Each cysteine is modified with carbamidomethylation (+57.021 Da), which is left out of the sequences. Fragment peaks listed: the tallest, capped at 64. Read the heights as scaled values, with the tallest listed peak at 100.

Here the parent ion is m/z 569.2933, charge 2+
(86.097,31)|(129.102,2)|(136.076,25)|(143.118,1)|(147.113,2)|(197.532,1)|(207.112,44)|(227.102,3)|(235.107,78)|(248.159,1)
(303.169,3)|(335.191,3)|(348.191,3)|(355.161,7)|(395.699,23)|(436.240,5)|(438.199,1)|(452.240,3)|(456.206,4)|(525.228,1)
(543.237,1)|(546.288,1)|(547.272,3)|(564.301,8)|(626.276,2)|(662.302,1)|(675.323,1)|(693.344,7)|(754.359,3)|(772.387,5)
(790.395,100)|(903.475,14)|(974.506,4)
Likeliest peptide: YALPEQTSTK
Match probability: 99%
Modifications: none
Molecular formula: C50H80N12O18
Theoretical neutral mass: 1136.5714 Da
Mass error: +0.6 ppm
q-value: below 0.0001
Organism: Sordaria macrospora
Explained peaks: y1 at 147.11 | y2 at 248.16 | y3 at 335.19 | y4 at 436.24 | y5 at 564.30 | y6 at 693.34 | y7 at 790.40 | y7 2+ at 395.70 | y8 at 903.48 | y8 2+ at 452.24 | y9 at 974.51 | b2 at 235.11 | b3 at 348.19 | y1-H2O at 129.10 | y5-H2O at 546.29 | y5-NH3 at 547.27 | y6-H2O at 675.32 | y7-H2O at 772.39 | a2 at 207.11 | internal-PE at 227.10 | internal-PEQ at 355.16 | internal-PEQT at 456.21 | internal-PEQTS at 543.24 | immonium L/I at 86.10 | immonium Y at 136.08

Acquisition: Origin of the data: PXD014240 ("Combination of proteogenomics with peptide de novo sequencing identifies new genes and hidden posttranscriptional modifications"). Sampled organism(s): Sordaria macrospora. Recorded for this sample: strain: R19027 (wild type); genotype: wild type; genome: PRJNA391581; material: mycelium; time: 7 days; medium: BMM liquid medium; method: trypsin digestion, pH 8. The proteins were cleaved with trypsin.